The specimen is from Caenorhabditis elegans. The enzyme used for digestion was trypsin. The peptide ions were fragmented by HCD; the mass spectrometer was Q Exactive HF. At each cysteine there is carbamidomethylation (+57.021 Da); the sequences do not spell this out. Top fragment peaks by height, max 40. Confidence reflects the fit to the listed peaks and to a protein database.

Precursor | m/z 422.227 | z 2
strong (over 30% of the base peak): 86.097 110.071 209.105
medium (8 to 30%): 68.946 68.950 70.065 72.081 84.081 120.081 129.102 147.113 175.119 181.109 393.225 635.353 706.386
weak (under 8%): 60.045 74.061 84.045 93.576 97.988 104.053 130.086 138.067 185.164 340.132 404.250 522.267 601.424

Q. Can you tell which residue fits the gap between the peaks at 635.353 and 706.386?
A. Difference 71.033, in line with alanine (A) (residue mass 71.037).

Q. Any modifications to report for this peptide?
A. No reportable modification.

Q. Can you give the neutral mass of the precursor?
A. 842.439 Da, from (m/z − 1.00728) × 2.

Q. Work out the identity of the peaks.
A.
110.071  Imm-H
86.097  Imm-L/I
209.105  b2
706.386  y6
175.119  y1
120.081  Imm-F
181.109  a2
635.353  y5
393.225  y3
522.267  b5
84.045  Imm-E-H2O

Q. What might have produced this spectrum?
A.
1. HAIEAFR - 0.99

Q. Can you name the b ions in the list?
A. b2 and b5.